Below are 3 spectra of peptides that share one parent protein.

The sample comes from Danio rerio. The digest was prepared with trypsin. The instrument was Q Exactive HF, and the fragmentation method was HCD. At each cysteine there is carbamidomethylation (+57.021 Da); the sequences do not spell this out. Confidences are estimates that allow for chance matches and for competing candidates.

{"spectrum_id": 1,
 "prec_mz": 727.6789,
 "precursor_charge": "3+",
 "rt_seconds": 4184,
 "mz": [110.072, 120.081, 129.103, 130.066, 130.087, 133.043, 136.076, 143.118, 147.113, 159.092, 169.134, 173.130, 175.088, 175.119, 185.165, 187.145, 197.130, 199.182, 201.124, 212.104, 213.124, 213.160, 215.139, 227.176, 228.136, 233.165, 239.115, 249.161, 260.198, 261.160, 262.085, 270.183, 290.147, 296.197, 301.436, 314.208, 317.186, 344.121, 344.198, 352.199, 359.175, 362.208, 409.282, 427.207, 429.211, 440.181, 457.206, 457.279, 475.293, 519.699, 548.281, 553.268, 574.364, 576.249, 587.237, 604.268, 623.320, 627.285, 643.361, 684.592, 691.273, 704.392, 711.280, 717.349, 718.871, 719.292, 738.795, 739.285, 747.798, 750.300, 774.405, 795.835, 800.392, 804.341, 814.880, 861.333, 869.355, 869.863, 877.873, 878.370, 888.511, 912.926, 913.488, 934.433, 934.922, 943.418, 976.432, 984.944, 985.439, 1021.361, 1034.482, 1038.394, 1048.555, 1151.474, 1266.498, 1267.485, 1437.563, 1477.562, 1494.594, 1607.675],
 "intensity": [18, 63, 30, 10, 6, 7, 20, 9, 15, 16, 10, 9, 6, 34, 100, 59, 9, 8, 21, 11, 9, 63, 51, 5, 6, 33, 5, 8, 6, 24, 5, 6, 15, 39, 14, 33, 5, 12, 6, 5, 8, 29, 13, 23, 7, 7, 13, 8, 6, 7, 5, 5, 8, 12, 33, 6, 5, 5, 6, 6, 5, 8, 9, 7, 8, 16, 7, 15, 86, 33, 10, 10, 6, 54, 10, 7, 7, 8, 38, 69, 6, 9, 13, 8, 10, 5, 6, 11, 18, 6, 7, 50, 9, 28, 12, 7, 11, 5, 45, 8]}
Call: LVTLFIGGNDLCQYCHDR
P(correct): 0.99
Peaks accounted for:
m/z 175.119: y1
m/z 290.147: y2
m/z 427.207: y3
m/z 587.237: y4
m/z 750.300: y5
m/z 878.370: y6
m/z 1038.394: y7
m/z 519.699: y7(2+)
m/z 1151.474: y8
m/z 576.249: y8(2+)
m/z 1266.498: y9
m/z 1437.563: y11
m/z 719.292: y11(2+)
m/z 1494.594: y12
m/z 747.798: y12(2+)
m/z 1607.675: y13
m/z 804.341: y13(2+)
m/z 877.873: y14(2+)
m/z 984.944: y16(2+)
m/z 1034.482: y17(2+)
m/z 213.160: b2
m/z 314.208: b3
m/z 574.364: b5
m/z 861.333: y6-17
m/z 1021.361: y7-17
m/z 1477.562: y12-17
m/z 738.795: y12-18(2+)
m/z 739.285: y12-17(2+)
m/z 795.835: y13-17(2+)
m/z 869.355: y14-17(2+)
m/z 976.432: y16-17(2+)
m/z 296.197: b3-18
m/z 409.282: b4-18
m/z 185.165: a2
m/z 173.130: internal VT-28
m/z 187.145: internal TL-28
m/z 197.130: internal TL-18
m/z 201.124: internal VT
m/z 215.139: internal TL
m/z 228.136: internal IGG
m/z 233.165: internal LF-28
m/z 261.160: internal LF
m/z 344.121: internal GGND
m/z 344.198: internal TLF-18
m/z 362.208: internal TLF
m/z 475.293: internal TLFI
m/z 110.072: Imm-H
m/z 120.081: Imm-F
m/z 133.043: Imm-C(cam)
m/z 136.076: Imm-Y
m/z 869.863: y14-17(2+) isotope
m/z 985.439: y16(2+) isotope

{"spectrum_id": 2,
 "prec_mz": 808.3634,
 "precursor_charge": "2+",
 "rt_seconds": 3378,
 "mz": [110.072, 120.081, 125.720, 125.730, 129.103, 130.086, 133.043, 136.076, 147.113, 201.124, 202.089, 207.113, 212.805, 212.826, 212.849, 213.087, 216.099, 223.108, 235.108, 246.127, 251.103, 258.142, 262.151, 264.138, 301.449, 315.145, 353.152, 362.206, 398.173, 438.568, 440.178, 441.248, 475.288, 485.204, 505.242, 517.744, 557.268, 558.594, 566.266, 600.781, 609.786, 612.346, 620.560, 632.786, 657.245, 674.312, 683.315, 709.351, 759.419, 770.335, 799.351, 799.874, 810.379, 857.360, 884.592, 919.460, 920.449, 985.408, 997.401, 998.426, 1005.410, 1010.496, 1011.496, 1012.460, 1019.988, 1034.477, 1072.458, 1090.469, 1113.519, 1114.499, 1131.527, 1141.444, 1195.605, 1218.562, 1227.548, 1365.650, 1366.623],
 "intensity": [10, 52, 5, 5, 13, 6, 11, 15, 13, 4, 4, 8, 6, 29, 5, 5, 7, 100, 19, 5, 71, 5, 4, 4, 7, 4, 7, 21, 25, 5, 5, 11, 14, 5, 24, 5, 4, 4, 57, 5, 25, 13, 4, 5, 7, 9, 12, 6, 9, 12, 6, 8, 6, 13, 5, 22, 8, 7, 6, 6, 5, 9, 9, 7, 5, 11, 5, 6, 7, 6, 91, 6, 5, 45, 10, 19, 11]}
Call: SYFSPDCFHLSQK
P(correct): 0.99
Peaks accounted for:
m/z 147.113: y1
m/z 362.206: y3
m/z 475.288: y4
m/z 612.346: y5
m/z 759.419: y6
m/z 919.460: y7
m/z 1034.477: y8
m/z 517.744: y8(2+)
m/z 1131.527: y9
m/z 566.266: y9(2+)
m/z 1218.562: y10
m/z 609.786: y10(2+)
m/z 683.315: y11(2+)
m/z 251.103: b2
m/z 398.173: b3
m/z 485.204: b4
m/z 1141.444: b9
m/z 129.103: y1-18
m/z 130.086: y1-17
m/z 258.142: y2-17
m/z 1113.519: y9-18
m/z 1114.499: y9-17
m/z 557.268: y9-18(2+)
m/z 600.781: y10-18(2+)
m/z 674.312: y11-18(2+)
m/z 223.108: a2
m/z 799.351: parent-18(2+)
m/z 201.124: internal LS
m/z 207.113: internal FS-28
m/z 213.087: internal PD
m/z 216.099: internal SQ
m/z 235.108: internal FS
m/z 657.245: internal PDCFH
m/z 770.335: internal PDCFHL
m/z 110.072: Imm-H
m/z 120.081: Imm-F
m/z 133.043: Imm-C(cam)
m/z 136.076: Imm-Y

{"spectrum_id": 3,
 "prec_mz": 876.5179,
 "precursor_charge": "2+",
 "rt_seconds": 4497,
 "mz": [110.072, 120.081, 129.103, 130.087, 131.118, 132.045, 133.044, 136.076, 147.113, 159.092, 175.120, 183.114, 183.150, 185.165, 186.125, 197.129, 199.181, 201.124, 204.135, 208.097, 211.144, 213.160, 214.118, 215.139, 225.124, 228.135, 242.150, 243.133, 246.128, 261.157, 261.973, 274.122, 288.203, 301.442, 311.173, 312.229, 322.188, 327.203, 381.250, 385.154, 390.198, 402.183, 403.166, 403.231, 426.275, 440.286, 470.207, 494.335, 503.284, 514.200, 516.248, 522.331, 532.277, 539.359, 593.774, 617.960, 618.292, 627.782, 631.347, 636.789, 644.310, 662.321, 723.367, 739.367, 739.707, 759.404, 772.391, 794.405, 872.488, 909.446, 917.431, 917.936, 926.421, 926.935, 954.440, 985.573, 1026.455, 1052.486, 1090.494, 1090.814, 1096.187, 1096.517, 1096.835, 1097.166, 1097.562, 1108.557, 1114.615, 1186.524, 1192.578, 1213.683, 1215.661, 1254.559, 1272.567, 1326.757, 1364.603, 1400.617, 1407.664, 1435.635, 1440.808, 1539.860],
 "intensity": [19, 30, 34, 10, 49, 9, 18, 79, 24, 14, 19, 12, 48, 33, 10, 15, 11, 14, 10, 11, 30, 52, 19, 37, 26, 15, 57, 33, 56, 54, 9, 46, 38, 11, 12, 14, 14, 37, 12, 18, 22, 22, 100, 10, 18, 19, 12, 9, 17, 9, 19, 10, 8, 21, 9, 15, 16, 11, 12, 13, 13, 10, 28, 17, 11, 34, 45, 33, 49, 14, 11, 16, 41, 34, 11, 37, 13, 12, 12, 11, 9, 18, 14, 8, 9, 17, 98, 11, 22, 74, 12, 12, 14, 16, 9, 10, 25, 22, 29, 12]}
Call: VLVNLVEILQVEDLR
P(correct): 0.99
Peaks accounted for:
m/z 175.120: y1
m/z 288.203: y2
m/z 403.231: y3
m/z 532.277: y4
m/z 631.347: y5
m/z 759.404: y6
m/z 872.488: y7
m/z 985.573: y8
m/z 1114.615: y9
m/z 1213.683: y10
m/z 1326.757: y11
m/z 1440.808: y12
m/z 1539.860: y13
m/z 213.160: b2
m/z 312.229: b3
m/z 426.275: b4
m/z 539.359: b5
m/z 522.331: b5-17
m/z 185.165: a2
m/z 327.203: internal LVN
m/z 440.286: internal LVNL

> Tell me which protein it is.
Phospholipase B1, membrane-associated isoform X1 (plb1, A0AC58HRP9).

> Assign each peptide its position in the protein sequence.
SYFSPDCFHLSQK (593-605), LVTLFIGGNDLCQYCHDR (806-823), VLVNLVEILQVEDLR (849-863).

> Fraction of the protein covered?
Coverage = 46/1080 residues = 4%.